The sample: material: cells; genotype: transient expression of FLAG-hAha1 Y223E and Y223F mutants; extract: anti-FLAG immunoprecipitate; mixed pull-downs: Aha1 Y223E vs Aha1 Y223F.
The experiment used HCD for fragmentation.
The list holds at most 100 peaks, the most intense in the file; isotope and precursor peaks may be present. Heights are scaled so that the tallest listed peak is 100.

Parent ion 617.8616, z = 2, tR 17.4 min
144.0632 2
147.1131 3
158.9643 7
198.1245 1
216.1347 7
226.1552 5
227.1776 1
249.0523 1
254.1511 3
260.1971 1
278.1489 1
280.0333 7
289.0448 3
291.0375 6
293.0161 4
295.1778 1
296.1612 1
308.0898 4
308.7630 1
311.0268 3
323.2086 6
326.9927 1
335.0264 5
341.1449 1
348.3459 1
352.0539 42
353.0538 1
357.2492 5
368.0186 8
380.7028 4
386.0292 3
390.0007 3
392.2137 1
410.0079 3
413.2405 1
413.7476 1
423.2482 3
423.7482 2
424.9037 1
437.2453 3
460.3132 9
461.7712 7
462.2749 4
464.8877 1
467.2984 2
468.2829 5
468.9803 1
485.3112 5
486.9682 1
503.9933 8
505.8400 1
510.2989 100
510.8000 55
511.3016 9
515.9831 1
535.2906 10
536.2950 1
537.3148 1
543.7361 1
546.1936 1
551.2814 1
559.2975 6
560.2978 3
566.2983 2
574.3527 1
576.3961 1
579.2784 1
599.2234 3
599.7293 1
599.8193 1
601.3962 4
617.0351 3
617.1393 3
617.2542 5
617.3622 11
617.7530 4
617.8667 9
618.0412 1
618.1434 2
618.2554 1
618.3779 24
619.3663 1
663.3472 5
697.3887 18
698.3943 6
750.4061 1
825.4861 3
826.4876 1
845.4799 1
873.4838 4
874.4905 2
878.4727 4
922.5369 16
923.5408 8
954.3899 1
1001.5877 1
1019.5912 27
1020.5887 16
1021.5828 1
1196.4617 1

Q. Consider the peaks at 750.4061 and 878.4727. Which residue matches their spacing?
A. Measured gap 128.0666 versus residue mass 128.0586: a match to glutamine (Q).

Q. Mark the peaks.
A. 147.1131 -> y1, 260.1971 -> y2, 357.2492 -> y3, 485.3112 -> y4, 697.3887 -> y6, 825.4861 -> y7, 413.2405 -> y7²⁺, 922.5369 -> y8, 461.7712 -> y8²⁺, 1019.5912 -> y9, 510.2989 -> y9²⁺, 574.3527 -> y10²⁺, 216.1347 -> b2, 750.4061 -> b7, 878.4727 -> b8, 467.2984 -> y4-H2O, 468.2829 -> y4-NH3, 1001.5877 -> y9-H2O, 198.1245 -> b2-H2O, 295.1778 -> b3-H2O, 296.1612 -> b3-NH3, 617.8667 -> precursor²⁺, 226.1552 -> internal-KP, 323.2086 -> internal-KPP, 341.1449 -> internal-PDQ, 535.2906 -> internal-PPKPD, 551.2814 -> internal-PDQPL, 566.2983 -> internal-PKPDQ, 663.3472 -> internal-PPKPDQ, 462.2749 -> y8²⁺ 13C, 510.8000 -> y9²⁺ 13C, 511.3016 -> y9²⁺ 13C2, 536.2950 -> internal-PPKPD 13C, 698.3943 -> y6 13C, 826.4876 -> y7 13C, 923.5408 -> y8 13C, 1020.5887 -> y9 13C

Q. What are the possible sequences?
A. SKPPKPDQPLK
Match confidence: 0.99

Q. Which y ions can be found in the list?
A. y1, y2, y3, y4, y6, y7, y8, y9 and y10.